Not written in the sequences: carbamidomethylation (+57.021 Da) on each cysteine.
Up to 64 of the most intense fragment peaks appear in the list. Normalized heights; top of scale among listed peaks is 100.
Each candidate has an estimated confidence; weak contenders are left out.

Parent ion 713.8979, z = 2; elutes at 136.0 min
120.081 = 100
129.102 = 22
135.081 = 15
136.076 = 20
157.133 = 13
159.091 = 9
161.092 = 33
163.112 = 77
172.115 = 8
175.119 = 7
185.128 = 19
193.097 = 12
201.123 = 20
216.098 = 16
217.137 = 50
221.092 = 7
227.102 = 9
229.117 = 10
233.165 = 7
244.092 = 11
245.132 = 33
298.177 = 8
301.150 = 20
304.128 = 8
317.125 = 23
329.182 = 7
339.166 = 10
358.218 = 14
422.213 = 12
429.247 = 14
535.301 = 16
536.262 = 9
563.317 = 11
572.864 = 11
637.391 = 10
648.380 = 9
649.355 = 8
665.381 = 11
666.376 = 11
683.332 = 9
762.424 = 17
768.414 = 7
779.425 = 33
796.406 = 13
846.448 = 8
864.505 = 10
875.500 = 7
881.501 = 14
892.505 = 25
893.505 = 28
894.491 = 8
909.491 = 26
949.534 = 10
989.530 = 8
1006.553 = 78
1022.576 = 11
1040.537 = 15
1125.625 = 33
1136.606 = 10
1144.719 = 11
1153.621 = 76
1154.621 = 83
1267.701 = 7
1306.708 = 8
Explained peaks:
y2	161.092
y7	648.380
y8	762.424
y11^2	535.301
b2	245.132
b3	358.218
b6	665.381
b7	779.425
b8	892.505
b9	949.534
b10	1006.553
b11	1153.621
b10-NH3	989.530
b11-NH3	1136.606
a2	217.137
a6	637.391
a11	1125.625
int LA-CO	157.133
int LA	185.128
int LGHN	422.213
Imm-F	120.081
b8 M+1	893.505
b11 M+1	1154.621
Rank 1: MILLGHNLGGFLAA
Estimated probability: 99%
Mods: none
Mass error: +0.7 ppm
Matched intensity: 57%
Bond coverage: 9 of 13
Source protein: 1-acylglycerol-3-phosphate O-acyltransferase ABHD5 (ABHD5, Q8WTS1)
Observed mass: 1425.781 Da
Termini: one end was not made by the enzyme

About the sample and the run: Derived from Homo sapiens. The study asks how the antiviral protein viperin affects cholesterol biosynthesis and which proteins it binds. FLAG-tagged viperin or empty vector was expressed in HEK293T cells, and anti-FLAG immunoprecipitates were analysed by label-free proteomics in triplicate to define the viperin interactome. Proteolytic enzyme: trypsin. Instrument used: Orbitrap Fusion. Fragmentation used: HCD.